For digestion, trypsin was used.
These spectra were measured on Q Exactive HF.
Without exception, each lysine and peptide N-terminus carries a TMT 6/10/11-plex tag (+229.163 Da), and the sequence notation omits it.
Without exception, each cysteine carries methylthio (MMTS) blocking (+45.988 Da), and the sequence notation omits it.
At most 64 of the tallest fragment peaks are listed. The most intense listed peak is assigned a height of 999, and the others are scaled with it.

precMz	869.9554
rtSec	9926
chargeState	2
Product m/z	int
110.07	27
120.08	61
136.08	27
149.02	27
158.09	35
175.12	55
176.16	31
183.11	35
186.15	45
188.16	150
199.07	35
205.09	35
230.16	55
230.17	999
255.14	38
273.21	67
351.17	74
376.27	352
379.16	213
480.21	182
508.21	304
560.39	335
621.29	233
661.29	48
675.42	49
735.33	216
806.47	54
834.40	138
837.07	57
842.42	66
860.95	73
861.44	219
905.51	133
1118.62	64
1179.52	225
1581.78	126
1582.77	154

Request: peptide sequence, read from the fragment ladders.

Given a precursor m/z of 869.9554 and a charge of 2+, the neutral mass equals 1737.896 Da.

y series (read from the C-terminus; start 19.018, water plus a proton):
y1 376.27: +357.25 = K(+229.16)
y3 560.39: +184.12 = possibly A + L/I
y4 675.42: +115.03 = D
y6 905.51: +230.09 = possibly E + T, or M + V
y8 1118.62: +213.11 = possibly G + R, or N + V
Gap between the last y ion and the whole peptide (MH+): 620.28 = a stretch of undetermined residues

b ions in order from the N-terminus, measured from a proton (1.007):
b1 379.16: +378.15 = C(+45.99) with the terminal +229.16
b2 508.21: +129.05 = E
b3 621.29: +113.08 = L/I
b4 735.33: +114.04 = N
b5 834.40: +99.07 = V
b? 1179.52: +345.12 = a stretch of undetermined residues
Subtract the last b ion from the whole peptide (MH+, less water): 541.37 = a stretch of undetermined residues

Partial sequence: CELNV[230.09 Da]D[184.12 Da]K. L is written for L/I.

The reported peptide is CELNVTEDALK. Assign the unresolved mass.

230.09 Da is TE, whose residues add up to 230.090.
184.12 Da is AL, whose residues add up to 184.121.
The peptide's calculated mass is 1737.905 Da.

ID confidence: 99%
Fragment annotation:
376.27	y1
560.39	y3
675.42	y4
905.51	y6
1118.62	y8
379.16	b1
508.21	b2
621.29	b3
735.33	b4
834.40	b5
1179.52	b8
351.17	a1
480.21	a2
860.95	precursor-H2O²⁺
861.44	precursor-NH3²⁺
230.17	cleaved tag